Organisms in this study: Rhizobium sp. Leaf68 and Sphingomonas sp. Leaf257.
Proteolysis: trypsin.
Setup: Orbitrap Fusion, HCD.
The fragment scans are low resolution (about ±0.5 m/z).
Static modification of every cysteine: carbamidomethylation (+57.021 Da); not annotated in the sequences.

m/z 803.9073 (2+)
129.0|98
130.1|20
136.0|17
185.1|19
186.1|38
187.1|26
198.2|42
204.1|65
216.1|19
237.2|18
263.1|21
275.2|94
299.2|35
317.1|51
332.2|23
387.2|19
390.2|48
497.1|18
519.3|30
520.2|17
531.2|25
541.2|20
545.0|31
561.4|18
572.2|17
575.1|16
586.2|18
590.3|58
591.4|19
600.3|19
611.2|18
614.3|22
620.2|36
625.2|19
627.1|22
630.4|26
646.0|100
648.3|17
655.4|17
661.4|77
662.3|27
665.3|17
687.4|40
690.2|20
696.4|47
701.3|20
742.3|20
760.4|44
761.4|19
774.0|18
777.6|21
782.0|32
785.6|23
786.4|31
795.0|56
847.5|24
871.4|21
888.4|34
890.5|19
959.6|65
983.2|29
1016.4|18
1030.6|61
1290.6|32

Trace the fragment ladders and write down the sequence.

Precursor m/z 803.9073 at 2+ works out to 1605.800 Da neutral mass.

With water plus a proton (19.018) as the starting point, the y ladder from the C-terminus reads:
y2 204.1: +185.1 = a gap that fits A + N, or G + K/Q (order open)
y3 275.2: +71.1 = A
y4 390.2: +115.0 = D
y5 519.3: +129.1 = E
y6 590.3: +71.0 = A
y7 661.4: +71.1 = A
y8 760.4: +99.0 = V
y9 888.4: +128.0 = K/Q
y10 959.6: +71.2 = A
y11 1030.6: +71.0 = A
y13 1290.6: +260.0 = a gap that fits E + M, or F + L/I, or L/I + M(+15.99), or P + Y (order open)
Gap from the last y ion to MH+: 316.2 = a gap that fits C(+57.02) + R (order open)

b ladder as read from the N-terminus, with a proton (1.007) as the base:
b2 216.1: +215.1 = a gap that fits K/Q + S, or N + T (order open)
b3 317.1: +101.0 = T
b? 648.3: +331.2 = a stretch of undetermined residues
b? 847.5: +199.2 = a gap that fits A + K/Q (order open)

These steps get as far as [215.1]T[260.0]AA(K/Q)VAAEDA[185.1], leaving the gaps open.

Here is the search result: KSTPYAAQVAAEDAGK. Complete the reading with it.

Gap 215.1 -> KS (215.127)
Gap 260.0 -> PY (260.116)
Gap 185.1 -> GK (185.116)
The peptide's calculated mass is 1605.800 Da.

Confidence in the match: 0.99
Fragment assignments: 129.0 = y1-H2O; 136.0 = Y immonium; 186.1 = y2-H2O; 198.2 = b2-H2O; 204.1 = y2; 216.1 = b2; 275.2 = y3; 299.2 = b3-H2O; 317.1 = b3; 390.2 = y4; 519.3 = y5; 545.0 = b11^2+; 572.2 = y6-H2O; 590.3 = y6; 591.4 = y6 M+1; 630.4 = b6-H2O; 646.0 = y13^2+; 648.3 = b6; 661.4 = y7; 662.3 = y7 M+1; 696.4 = y14^2+; 701.3 = b7-H2O; 760.4 = y8; 761.4 = y8 M+1; 795.0 = precursor-H2O^2+; 847.5 = b8; 871.4 = y9-NH3; 888.4 = y9; 959.6 = y10; 1030.6 = y11; 1290.6 = y13